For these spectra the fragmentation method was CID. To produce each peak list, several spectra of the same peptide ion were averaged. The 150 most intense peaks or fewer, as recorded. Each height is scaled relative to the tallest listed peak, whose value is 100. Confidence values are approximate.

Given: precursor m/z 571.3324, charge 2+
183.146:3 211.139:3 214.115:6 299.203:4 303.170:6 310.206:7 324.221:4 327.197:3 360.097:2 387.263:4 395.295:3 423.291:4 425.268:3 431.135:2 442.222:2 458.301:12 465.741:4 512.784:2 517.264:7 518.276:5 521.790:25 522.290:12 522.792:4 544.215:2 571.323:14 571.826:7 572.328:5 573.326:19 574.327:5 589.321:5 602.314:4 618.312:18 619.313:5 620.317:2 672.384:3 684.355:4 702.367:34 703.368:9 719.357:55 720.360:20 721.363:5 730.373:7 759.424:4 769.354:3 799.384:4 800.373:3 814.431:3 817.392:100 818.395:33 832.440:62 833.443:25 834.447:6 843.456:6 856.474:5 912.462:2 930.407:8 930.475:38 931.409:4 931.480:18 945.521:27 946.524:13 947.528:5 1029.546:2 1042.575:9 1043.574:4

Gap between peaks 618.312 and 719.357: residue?
With a residue mass of 101.048, threonine (T) matches the gap of 101.045.

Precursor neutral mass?
The calculation (m/z − 1.00728) × 2 returns 1140.650 Da.

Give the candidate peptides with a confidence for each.
VPIITTVDGAR (very strong)

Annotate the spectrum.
[(183.146, "int PI-CO"), (211.139, "int PI"), (303.170, "y3+"), (310.206, "b3+"), (324.221, "int PII"), (395.295, "a4+"), (423.291, "b4+"), (425.268, "int PIIT"), (512.784, "y10-H2O++"), (517.264, "y5+"), (518.276, "y5+ 13C"), (521.790, "y10++"), (522.290, "y10++ 13C"), (522.792, "y10++ 13C2"), (571.323, "p++"), (571.826, "p++ 13C"), (572.328, "p++ 13C2"), (618.312, "y6+"), (619.313, "y6+ 13C"), (620.317, "y6+ 13C2"), (719.357, "y7+"), (720.360, "y7+ 13C"), (721.363, "y7+ 13C2"), (814.431, "y8-H2O+"), (832.440, "y8+"), (833.443, "y8+ 13C"), (834.447, "y8+ 13C2"), (945.521, "y9+"), (946.524, "y9+ 13C"), (947.528, "y9+ 13C2"), (1042.575, "y10+"), (1043.574, "y10+ 13C")]